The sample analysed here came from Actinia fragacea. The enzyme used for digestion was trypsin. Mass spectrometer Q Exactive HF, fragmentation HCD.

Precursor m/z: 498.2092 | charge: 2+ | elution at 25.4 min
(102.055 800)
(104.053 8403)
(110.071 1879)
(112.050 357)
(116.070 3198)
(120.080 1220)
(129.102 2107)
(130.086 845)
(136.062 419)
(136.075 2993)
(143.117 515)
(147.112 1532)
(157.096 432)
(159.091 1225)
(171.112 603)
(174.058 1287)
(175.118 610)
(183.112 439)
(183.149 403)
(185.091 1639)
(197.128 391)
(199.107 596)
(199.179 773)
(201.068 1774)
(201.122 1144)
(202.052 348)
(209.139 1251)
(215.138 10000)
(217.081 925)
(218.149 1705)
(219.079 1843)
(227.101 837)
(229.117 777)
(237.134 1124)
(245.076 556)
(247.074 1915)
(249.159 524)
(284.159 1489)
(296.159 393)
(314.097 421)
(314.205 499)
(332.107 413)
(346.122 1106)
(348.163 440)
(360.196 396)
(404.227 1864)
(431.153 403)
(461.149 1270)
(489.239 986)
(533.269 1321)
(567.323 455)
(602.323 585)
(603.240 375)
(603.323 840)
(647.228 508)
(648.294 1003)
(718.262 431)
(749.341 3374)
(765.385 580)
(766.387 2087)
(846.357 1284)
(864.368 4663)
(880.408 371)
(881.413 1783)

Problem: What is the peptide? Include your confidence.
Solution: MDTDEWAK
Probability: 0.99

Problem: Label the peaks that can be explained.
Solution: 102.055 imm. E; 104.053 imm. M; 129.102 y1-H2O; 130.086 y1-NH3; 147.112 y1; 159.091 imm. W; 201.122 y2-NH3; 218.149 y2; 219.079 a2; 247.074 b2; 314.097 DTD-H2O internal; 332.107 DTD internal; 346.122 TDE internal; 404.227 y3; 431.153 DEW internal; 461.149 DTDE internal; 533.269 y4; 648.294 y5; 749.341 y6; 846.357 y7-H2O; 864.368 y7